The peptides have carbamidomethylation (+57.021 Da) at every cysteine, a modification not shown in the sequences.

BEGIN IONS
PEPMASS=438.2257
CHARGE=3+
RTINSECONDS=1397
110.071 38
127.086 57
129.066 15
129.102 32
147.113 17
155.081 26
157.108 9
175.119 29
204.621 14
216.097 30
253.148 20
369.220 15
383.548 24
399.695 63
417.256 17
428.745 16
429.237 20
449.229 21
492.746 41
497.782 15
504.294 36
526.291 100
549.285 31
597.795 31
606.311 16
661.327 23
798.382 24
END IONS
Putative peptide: TNLSVHEDKNR
Assignment confidence: 99%
Modifications: none | Chemical formula: C53H89N19O20 | Mass error: +1.6 ppm | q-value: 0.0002 | Stretches of unproven order: E7-D8, K9-N10
Peaks accounted for: immonium H = 110.071; y1-H2O = 157.108; y1 = 175.119; b2 = 216.097; y6++ = 399.695; y3 = 417.256; y7++ = 449.229; y8++ = 492.746; y9++ = 549.285; y10-NH3++ = 597.795; y10++ = 606.311; y5 = 661.327; y6 = 798.382

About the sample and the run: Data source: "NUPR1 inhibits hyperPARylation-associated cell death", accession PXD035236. Material from Homo sapiens was analysed. Sample details: strain: MiaPaCa-2; material: cell lysate immunoprecipitate; genotype: Flag-NUPR1 overexpression; treatment: glucose starvation; time: 24 h; extract: anti-Flag immunoprecipitation. Peptides were produced with trypsin as the protease. The spectra come from Q Exactive Plus, and fragmentation was by HCD.